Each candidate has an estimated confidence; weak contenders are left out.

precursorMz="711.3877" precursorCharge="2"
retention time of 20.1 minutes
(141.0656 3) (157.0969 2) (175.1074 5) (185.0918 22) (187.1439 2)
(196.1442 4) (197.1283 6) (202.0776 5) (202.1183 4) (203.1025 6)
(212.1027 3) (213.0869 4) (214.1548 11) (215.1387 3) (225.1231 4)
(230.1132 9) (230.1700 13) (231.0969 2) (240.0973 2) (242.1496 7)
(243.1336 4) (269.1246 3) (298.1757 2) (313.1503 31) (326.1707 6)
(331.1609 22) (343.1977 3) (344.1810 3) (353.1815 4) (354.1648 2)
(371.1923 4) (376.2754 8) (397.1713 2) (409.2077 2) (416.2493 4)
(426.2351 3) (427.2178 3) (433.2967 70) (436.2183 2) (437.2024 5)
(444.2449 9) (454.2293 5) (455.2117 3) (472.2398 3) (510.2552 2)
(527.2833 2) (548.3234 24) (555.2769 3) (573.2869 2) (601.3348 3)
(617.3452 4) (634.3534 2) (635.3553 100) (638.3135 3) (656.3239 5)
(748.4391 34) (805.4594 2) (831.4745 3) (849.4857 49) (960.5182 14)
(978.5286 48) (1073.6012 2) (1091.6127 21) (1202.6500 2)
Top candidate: TTQIETISDGK[TMT6plex]
Est. probability: 0.99
Mods: a TMT 6/10/11-plex tag on K11
Theoretical neutral mass: 1420.7612 Da
Mass error: -0.3 ppm
Share of listed intensity explained: 92%
Precursor neutral mass: 1420.761 Da
Residues whose order the peaks leave open: none
Assignments: y4 635.36; y2 433.30; y6 849.49; y7 978.53; y5 748.44; b3-H2O 313.15; y3 548.32; b3 331.16; b2-H2O 185.09; y8 1091.61; y7-H2O 960.52; tag ion 230.17; int QI-CO 214.15; int TQ 230.11; b4 444.24; y1 376.28; int QI 242.15; int TI-H2O 197.13; b2 203.10; int IET-H2O 326.17; a2 175.11; b6-H2O 656.32; int ET-H2O 213.09; int IE 243.13; a4 416.25; int QIE-H2O 353.18; int QIE 371.19; y4-H2O 617.35; int IE-H2O 225.12; int TQ-CO 202.12; y9-H2O++ 601.33; b5-H2O 555.28; int TQI 343.20; y6-H2O 831.47; int IET 344.18; b4-H2O 426.24; int TI 215.14; int TQIE 472.24; int TQ-H2O 212.10; b4-NH3 427.22; b5 573.29; y8-H2O 1073.60; int ET 231.10; int TI-CO 187.14; y9-NH3 1202.65

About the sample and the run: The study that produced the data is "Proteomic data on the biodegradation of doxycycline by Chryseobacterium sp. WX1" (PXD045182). Sample from Chryseobacterium sp. P567. The protease used was trypsin. Mass spectrometer Orbitrap Exploris 480, fragmentation HCD.